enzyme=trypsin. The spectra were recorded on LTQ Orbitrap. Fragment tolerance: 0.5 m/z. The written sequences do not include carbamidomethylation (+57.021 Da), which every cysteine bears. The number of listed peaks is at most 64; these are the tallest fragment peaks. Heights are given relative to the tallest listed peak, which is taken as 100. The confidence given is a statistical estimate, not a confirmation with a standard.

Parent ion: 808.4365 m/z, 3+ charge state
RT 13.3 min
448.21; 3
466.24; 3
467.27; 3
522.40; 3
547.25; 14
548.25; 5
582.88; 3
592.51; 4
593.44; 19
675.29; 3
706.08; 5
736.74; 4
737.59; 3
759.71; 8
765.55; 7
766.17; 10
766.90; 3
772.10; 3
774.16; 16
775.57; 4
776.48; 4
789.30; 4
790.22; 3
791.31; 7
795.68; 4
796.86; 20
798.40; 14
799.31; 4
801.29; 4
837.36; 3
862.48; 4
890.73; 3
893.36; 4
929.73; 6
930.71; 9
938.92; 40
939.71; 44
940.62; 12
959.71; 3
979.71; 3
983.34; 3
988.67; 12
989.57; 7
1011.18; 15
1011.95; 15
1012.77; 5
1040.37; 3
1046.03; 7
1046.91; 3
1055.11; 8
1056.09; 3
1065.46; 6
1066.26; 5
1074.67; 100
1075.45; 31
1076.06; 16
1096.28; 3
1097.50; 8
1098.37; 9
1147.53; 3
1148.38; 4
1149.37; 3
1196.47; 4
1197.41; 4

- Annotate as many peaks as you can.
  837.36	y8
582.88	y11^2+ +LTL
775.57	y15^2+
938.92	y18^2+ +PTE
988.67	y19^2+ +V
1074.67	y21^2+ +GD
448.21	b4
547.25	b5 +V
862.48	b16^2+
1055.11	b20^2+
548.25	b5 isotope

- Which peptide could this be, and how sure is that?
  #1 FKGDVPTEAEGQLTLHGVTKPAK: 99%

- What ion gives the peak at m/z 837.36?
  The ion y8 gives the peak at m/z 837.36; it corresponds to the last 8 residues (HGVTKPAK), charge 1+.